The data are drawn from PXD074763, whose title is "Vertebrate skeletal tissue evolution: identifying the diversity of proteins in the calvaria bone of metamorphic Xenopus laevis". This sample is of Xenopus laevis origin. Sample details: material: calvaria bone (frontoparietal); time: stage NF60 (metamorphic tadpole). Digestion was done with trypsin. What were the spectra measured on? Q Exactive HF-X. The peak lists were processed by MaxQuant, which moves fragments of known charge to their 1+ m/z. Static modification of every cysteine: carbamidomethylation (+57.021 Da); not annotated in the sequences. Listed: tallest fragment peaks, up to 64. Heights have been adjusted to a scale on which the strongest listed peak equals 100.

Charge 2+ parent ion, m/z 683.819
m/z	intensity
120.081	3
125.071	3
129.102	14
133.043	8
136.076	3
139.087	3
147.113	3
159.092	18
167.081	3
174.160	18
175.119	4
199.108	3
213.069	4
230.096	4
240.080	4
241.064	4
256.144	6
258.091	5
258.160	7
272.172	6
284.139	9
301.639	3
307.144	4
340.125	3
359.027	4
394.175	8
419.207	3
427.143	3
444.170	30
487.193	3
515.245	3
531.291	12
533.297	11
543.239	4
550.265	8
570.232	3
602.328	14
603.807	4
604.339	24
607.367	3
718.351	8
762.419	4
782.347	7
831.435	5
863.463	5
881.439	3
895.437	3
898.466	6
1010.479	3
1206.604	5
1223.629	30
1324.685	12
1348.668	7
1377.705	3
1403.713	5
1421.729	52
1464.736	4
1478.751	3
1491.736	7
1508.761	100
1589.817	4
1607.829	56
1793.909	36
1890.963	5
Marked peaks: y1 (175.119), y3 (419.207), y6 (782.347), y7 (895.437), y6-CH4SO (718.351), y7-CH4SO (831.435), imm(F) (120.081)
What it could be:
1) LDNELSEFPM[Oxidation]R (long shot)
2) LDNELSEFP[Oxidation]MR (long shot)
Localization is not certain.
Observed mass: 1365.623 Da